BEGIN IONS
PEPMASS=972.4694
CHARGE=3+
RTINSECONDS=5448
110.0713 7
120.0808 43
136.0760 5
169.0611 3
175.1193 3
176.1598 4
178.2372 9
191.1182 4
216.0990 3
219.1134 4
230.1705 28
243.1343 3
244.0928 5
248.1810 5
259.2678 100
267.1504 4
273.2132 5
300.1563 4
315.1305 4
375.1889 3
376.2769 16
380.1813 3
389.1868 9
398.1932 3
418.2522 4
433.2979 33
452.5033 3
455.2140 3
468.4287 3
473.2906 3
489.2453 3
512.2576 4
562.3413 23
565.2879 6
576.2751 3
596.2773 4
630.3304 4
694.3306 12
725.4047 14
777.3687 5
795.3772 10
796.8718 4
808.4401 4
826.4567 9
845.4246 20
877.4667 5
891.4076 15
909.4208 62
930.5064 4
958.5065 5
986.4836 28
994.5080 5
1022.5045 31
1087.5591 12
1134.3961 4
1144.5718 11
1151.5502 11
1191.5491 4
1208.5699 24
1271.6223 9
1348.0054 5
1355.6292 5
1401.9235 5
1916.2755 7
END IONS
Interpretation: (tmt)-STM(ox)ETNIEGFFAAGDIC(cam)TYEGK(tmt)
Confidence in the match: very strong, 99%
Modified residues: a TMT 6/10/11-plex tag on the N-terminus, oxidation on M3, carbamidomethylation on C17 and a TMT 6/10/11-plex tag on K22
Elemental formula: C121[13C]8H197N27[15N]2O43S2
Matched intensity: 67%
Cleavages seen: 16 of 21
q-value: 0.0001
Protein: Ferredoxin--NADP reductase 2 (yumC, O05268)
Location: 271-292
Species: Bacillus subtilis
Order taken from the database: S1-T2, F11-A13, G14-I16
Assigned peaks: {"immonium F": 120.0808, "immonium Y": 136.0760, "FA-CO internal": 191.1182, "TN internal": 216.0990, "FA internal": 219.1134, "intact tag": 230.1705, "IE internal": 243.1343, "AGD internal": 244.0928, "IEG internal": 300.1563, "AAGD internal": 315.1305, "y1+": 376.2769, "b2+": 418.2522, "y2+": 433.2979, "y3+": 562.3413, "b3+": 565.2879, "b4-CH4SO+": 630.3304, "b4+": 694.3306, "y4+": 725.4047, "b5-H2O+": 777.3687, "b5+": 795.3772, "y5-H2O+": 808.4401, "y5+": 826.4567, "b6-CH4SO+": 845.4246, "b6-H2O+": 891.4076, "b6+": 909.4208, "b7-CH4SO+": 958.5065, "y6+": 986.4836, "a7+": 994.5080, "b7+": 1022.5045, "b9-CH4SO+": 1144.5718, "b8+": 1151.5502, "b9-NH3+": 1191.5491, "b9+": 1208.5699, "y9+": 1271.6223, "b10+": 1355.6292}

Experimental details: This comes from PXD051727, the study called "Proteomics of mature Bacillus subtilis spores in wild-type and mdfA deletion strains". The sample comes from Bacillus subtilis PY79. Recorded for this sample: strain: PY79; material: mature spores; extract: high pH reversed-phase peptide fraction; fraction: 3. Proteolysis was carried out with trypsin. Data were collected on Orbitrap Fusion.